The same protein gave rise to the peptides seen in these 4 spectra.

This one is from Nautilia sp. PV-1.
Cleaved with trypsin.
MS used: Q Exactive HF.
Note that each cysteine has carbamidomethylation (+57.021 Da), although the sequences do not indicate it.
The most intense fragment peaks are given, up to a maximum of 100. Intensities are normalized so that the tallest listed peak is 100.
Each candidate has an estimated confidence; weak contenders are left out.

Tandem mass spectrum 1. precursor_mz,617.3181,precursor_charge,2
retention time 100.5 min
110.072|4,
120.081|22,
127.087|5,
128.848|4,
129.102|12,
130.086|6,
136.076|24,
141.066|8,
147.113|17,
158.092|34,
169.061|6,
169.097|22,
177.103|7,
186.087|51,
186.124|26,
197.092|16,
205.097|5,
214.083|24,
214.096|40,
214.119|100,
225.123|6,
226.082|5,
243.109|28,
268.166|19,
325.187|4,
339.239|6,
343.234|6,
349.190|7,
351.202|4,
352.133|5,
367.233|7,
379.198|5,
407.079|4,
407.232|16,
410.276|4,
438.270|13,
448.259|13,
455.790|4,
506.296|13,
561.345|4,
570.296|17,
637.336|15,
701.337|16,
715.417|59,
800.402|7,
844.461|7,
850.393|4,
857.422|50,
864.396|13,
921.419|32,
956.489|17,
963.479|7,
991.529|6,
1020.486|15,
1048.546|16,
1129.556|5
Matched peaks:
147.113 → y1 +K
349.190 → y3 +AM
448.259 → y4 +V
561.345 → y5 +I
715.417 → y7 +PG
844.461 → y8 +E
991.529 → y9 +F
1048.546 → y10 +G
186.087 → b2 +NA
243.109 → b3 +G
956.489 → b10
129.102 → y1-H2O
130.086 → y1-NH3
169.061 → b2-NH3
226.082 → b3-NH3
158.092 → a2
268.166 → PGI internal
367.233 → PGIV internal
438.270 → PGIVA internal
120.081 → F immonium
Peptide matches:
  NAGFEPGIVAMK [99%]

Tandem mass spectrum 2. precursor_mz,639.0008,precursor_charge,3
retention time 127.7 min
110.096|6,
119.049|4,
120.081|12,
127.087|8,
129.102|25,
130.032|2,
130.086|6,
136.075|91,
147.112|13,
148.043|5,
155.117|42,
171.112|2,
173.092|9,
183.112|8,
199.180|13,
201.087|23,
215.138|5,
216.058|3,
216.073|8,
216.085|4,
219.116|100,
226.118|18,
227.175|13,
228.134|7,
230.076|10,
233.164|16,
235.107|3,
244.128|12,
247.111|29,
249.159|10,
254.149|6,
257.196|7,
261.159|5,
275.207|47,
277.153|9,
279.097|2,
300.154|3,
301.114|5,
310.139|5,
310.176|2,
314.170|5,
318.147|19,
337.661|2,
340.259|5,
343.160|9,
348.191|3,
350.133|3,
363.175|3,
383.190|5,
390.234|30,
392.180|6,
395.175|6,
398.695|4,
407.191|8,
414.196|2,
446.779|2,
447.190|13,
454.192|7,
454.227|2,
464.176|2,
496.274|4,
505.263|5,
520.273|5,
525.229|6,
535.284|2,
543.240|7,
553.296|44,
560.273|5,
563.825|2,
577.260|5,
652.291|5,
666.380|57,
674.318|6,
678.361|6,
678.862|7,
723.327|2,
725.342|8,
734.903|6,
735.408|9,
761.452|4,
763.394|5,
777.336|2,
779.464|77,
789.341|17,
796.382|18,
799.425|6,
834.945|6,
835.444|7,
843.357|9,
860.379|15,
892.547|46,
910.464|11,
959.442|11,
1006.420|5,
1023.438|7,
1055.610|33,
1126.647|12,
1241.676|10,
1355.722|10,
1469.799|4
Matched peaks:
147.112 → y1 +K
275.207 → y2 +K
390.234 → y3 +D
553.296 → y4 +Y
277.153 → y4 2+
666.380 → y5 +L
779.464 → y6 +L
892.547 → y7 +I
446.779 → y7 2+
1055.610 → y8 +Y
1126.647 → y9 +A
563.825 → y9 2+
1241.676 → y10 +D
1355.722 → y11 +N
678.361 → y11 2+
734.903 → y12 2+ +L
799.425 → y13 2+ +E
834.945 → y14 2+ +A
247.111 → b2 +M(ox)V
318.147 → b3 +A
447.190 → b4 +E
560.273 → b5 +L
674.318 → b6 +N
789.341 → b7 +D
860.379 → b8 +A
1023.438 → b9 +Y
129.102 → y1-H2O
130.086 → y1-NH3
257.196 → y2-H2O
535.284 → y4-H2O
761.452 → y6-H2O
183.112 → b2-CH4SO
254.149 → b3-CH4SO
383.190 → b4-CH4SO
496.274 → b5-CH4SO
725.342 → b7-CH4SO
796.382 → b8-CH4SO
843.357 → b8-NH3
959.442 → b9-CH4SO
1006.420 → b9-NH3
219.116 → a2
171.112 → VA internal
173.092 → AE-CO internal
199.180 → IL-CO internal
201.087 → AE internal
227.175 → IL internal
228.134 → LN internal
230.076 → ND internal
235.107 → AY internal
244.128 → DK internal
279.097 → YD internal
300.154 → VAE internal
301.114 → NDA internal
314.170 → AEL internal
340.259 → ILL internal
343.160 → LND internal
348.191 → AYI internal
350.133 → DAY internal
392.180 → LYD internal
407.191 → YDK internal
414.196 → LNDA internal
464.176 → NDAY internal
505.263 → LLYD internal
520.273 → LYDK internal
136.075 → Y immonium
678.862 → y11 2+ 13C
735.408 → y12 2+ 13C
835.444 → y14 2+ 13C
Peptide matches:
  M(ox)VAELNDAYILLYDKK [99%]

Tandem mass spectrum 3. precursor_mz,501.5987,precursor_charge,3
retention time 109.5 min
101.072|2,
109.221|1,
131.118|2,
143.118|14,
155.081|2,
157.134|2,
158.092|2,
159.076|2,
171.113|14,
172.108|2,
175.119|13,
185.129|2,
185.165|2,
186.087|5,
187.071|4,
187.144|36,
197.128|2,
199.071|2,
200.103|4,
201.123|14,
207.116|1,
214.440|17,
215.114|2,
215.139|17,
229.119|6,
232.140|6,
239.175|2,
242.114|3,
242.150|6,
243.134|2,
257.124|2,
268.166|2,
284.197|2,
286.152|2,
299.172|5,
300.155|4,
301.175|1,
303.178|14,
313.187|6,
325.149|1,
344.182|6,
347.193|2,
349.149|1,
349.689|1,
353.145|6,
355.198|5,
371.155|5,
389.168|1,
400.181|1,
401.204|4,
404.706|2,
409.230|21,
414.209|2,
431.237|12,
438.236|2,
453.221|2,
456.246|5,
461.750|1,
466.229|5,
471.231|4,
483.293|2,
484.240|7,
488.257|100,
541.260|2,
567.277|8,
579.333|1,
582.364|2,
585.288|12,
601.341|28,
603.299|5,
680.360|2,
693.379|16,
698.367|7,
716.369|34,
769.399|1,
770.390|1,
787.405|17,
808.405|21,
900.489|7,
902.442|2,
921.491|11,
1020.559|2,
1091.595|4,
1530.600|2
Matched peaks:
175.119 → y1 +R
232.140 → y2 +G
303.178 → y3 +A
431.237 → y4 +Q
488.257 → y5 +G
601.341 → y6 +L
301.175 → y6 2+
900.489 → y9 +LAD
215.139 → b2 +TL
344.182 → b3 +E
603.299 → b6 +SAT
902.442 → b9 +LAD
158.092 → y1-NH3
215.114 → y2-NH3
286.152 → y3-NH3
414.209 → y4-NH3
471.231 → y5-NH3
197.128 → b2-H2O
484.240 → b5-H2O
585.288 → b6-H2O
698.367 → b7-H2O
187.144 → a2
143.118 → LG-CO internal
157.134 → LA-CO internal
159.076 → SA internal
171.113 → LG internal
172.108 → QA-CO internal
185.129 → LA internal
186.087 → GQ internal
187.071 → AD internal
200.103 → QA internal
201.123 → DL-CO internal
229.119 → DL internal
243.134 → LE internal
257.124 → GQA internal
299.172 → LGQ internal
300.155 → LAD internal
389.168 → ESAT internal
401.204 → LESA internal
101.072 → Q immonium
Peptide matches:
  TLESATLADLGQAGR [99%]

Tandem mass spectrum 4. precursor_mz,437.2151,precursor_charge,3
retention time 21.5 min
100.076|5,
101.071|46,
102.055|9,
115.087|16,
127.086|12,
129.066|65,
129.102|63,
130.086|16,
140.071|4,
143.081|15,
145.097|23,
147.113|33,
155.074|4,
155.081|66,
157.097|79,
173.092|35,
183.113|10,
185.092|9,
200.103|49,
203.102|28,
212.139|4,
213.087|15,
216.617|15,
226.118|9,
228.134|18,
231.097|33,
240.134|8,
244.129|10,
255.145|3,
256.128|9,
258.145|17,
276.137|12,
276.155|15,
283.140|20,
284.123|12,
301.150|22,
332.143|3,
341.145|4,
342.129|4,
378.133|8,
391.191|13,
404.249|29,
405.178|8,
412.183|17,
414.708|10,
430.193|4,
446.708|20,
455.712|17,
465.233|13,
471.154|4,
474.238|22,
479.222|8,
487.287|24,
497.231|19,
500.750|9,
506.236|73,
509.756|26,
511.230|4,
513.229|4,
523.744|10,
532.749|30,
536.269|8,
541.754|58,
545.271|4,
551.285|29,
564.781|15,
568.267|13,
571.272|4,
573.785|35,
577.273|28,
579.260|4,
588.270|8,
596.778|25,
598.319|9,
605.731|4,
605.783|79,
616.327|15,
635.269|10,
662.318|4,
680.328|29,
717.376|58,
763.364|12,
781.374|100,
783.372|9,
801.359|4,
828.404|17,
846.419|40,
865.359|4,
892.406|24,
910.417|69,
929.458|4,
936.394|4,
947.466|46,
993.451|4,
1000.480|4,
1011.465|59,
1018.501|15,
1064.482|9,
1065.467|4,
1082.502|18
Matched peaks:
147.113 → y1 +K
276.155 → y2 +E
404.249 → y3 +K
551.285 → y4 +M(ox)
680.328 → y5 +E
781.374 → y6 +T
391.191 → y6 2+
910.417 → y7 +E
455.712 → y7 2+
1011.465 → y8 +T
506.236 → y8 2+
1082.502 → y9 +A
541.754 → y9 2+
577.273 → y10 2+ +A
605.783 → y11 2+ +G
157.097 → b2 +VG
228.134 → b3 +A
130.086 → y1-NH3
258.145 → y2-H2O
487.287 → y4-CH4SO
616.327 → y5-CH4SO
662.318 → y5-H2O
717.376 → y6-CH4SO
763.364 → y6-H2O
846.419 → y7-CH4SO
892.406 → y7-H2O
446.708 → y7-H2O 2+
947.466 → y8-CH4SO
993.451 → y8-H2O
474.238 → y8-CH4SO 2+
497.231 → y8-H2O 2+
1018.501 → y9-CH4SO
1064.482 → y9-H2O
1065.467 → y9-NH3
509.756 → y9-CH4SO 2+
532.749 → y9-H2O 2+
545.271 → y10-CH4SO 2+
568.267 → y10-H2O 2+
573.785 → y11-CH4SO 2+
596.778 → y11-H2O 2+
129.102 → a2
101.071 → GA-CO internal
115.087 → AA-CO internal
129.066 → GA internal
143.081 → AA internal
145.097 → AT-CO internal
155.081 → AT-H2O internal
173.092 → AT internal
200.103 → GAA internal
203.102 → TE-CO internal
213.087 → TE-H2O internal
226.118 → AAT-H2O internal
231.097 → TE internal
244.129 → AAT internal
276.137 → M(ox)K internal
301.150 → GAAT internal
332.143 → TET internal
378.133 → TEM(ox) internal
405.178 → EM(ox)K internal
102.055 → E immonium
Peptide matches:
  VGAATETEM(ox)KEK [99%]

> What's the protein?
Chaperonin GroEL (groEL, B9L698, Nautilia profundicola).

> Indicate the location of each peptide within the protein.
MVAELNDAYILLYDKK (211-226), TLESATLADLGQAGR (309-323), VGAATETEMKEK (382-393), NAGFEPGIVAMK (457-468).

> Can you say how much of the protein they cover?
The peptides include 55 of the 545 residues of the protein (10%).